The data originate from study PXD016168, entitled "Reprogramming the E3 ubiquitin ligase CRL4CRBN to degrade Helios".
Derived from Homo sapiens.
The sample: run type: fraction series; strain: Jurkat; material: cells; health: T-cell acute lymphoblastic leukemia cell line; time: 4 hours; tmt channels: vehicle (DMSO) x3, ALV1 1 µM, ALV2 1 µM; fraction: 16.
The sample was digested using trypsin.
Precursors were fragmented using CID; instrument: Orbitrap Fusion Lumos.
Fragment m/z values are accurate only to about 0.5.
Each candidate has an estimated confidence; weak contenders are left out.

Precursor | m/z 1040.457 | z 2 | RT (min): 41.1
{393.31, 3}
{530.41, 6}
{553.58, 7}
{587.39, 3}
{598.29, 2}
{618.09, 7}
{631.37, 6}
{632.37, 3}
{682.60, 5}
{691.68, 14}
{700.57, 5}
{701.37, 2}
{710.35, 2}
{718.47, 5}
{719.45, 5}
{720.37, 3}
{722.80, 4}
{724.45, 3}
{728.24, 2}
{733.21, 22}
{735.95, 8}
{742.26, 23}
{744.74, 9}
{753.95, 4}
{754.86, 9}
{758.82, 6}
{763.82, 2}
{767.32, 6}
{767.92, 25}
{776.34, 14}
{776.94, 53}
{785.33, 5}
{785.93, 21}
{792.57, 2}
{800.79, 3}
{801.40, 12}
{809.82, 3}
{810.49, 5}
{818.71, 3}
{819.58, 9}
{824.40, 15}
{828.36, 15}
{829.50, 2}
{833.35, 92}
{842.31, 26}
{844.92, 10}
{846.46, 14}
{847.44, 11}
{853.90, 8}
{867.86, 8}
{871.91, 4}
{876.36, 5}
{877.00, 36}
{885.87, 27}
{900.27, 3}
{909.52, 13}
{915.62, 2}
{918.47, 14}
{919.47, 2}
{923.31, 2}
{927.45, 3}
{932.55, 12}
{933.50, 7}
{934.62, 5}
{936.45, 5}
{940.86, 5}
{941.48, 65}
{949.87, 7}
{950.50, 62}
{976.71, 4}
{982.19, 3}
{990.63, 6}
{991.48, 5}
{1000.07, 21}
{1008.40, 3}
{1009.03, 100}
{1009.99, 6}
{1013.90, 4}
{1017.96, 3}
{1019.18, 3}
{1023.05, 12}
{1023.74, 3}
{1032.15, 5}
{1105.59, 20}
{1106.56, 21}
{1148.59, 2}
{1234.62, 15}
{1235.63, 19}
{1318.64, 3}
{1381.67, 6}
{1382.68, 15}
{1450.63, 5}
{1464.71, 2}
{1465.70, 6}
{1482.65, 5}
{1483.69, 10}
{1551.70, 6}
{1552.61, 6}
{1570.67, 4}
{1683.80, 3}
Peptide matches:
1) (tmt)-YHTSQSGDEM(ox)TSLSEY [secure]
Modifications: a TMT 6/10/11-plex tag on the N-terminus and oxidation on M10
Formula: C84[13C]4H131N20[15N]O35S
Calculated mass: 2078.8942 Da
Share of listed intensity explained: 12%
Bond coverage: 9 of 15
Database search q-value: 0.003
Protein: Heat shock protein HSP 90-beta (HSP90AB1, P08238)
Protein's organism: Homo sapiens
Labelled peaks:
| m/z | ion |
|---|---|
| 393.31 | b1+ |
| 530.41 | b2+ |
| 598.29 | y5+ |
| 631.37 | b3+ |
| 632.37 | b3+ iso1 |
| 700.57 | b4-H2O+ |
| 718.47 | b4+ |
| 828.36 | y7-H2O+ or b5-H2O+ |
| 846.46 | y7+ or b5+ |
| 915.62 | b6-H2O+ |
| 933.50 | b6+ |
| 990.63 | b7+ |
| 1105.59 | b8+ |
| 1234.62 | b9+ or y11+ |
| 1381.67 | b10+ |
| 1464.71 | b11-H2O+ |
| 1465.70 | b11-NH3+ |
| 1482.65 | b11+ |
| 1551.70 | b12-H2O+ |